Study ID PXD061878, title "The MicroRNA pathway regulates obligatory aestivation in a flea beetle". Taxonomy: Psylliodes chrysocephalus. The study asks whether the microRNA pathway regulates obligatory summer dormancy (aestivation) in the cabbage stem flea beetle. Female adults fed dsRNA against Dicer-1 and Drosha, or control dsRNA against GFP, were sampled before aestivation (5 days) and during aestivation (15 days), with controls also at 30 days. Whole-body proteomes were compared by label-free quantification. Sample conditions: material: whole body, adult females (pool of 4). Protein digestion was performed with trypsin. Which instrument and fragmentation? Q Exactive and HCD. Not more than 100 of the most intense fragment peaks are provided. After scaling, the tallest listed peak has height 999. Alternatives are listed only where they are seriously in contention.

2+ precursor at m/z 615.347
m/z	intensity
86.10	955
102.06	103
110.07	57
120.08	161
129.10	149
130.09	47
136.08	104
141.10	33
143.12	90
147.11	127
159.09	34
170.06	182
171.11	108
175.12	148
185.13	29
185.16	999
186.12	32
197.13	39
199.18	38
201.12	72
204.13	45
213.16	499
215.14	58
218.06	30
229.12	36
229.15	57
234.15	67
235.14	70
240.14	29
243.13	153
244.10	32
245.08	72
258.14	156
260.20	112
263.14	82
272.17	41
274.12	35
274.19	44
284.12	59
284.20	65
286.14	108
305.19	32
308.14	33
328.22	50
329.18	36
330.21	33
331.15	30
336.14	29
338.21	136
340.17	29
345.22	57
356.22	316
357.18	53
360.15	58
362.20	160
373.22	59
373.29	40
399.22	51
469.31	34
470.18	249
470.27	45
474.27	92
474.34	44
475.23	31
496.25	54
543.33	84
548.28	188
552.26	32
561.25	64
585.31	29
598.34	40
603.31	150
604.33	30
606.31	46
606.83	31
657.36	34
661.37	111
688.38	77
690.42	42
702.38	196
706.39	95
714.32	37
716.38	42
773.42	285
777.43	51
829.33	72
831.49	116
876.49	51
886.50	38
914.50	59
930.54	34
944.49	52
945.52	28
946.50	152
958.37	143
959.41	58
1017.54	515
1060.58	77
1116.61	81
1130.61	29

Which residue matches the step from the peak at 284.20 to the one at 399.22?
Spacing 115.02 -> aspartate (D), residue mass 115.03.

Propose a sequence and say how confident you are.
IVADGLLWGASK, secure, 99%

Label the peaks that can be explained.
86.10 imm(L/I), 129.10 y1-H2O, 130.09 y1-NH3, 143.12 int VA-CO, 147.11 y1, 159.09 imm(W), 171.11 int VA, 185.16 a2, 213.16 b2, 234.15 y2, 244.10 int ADG, 284.20 b3, 286.14 int VAD, 305.19 y3, 357.18 int ADGL, 362.20 y4, 399.22 b4, 548.28 y5, 606.83 parent-NH3²⁺, 661.37 y6, 946.50 y9, 1017.54 y10, 1116.61 y11

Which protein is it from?
Elongation factor 1-delta (PSYICH_LOCUS4409, A0A9P0CMZ4), residues 193 to 204.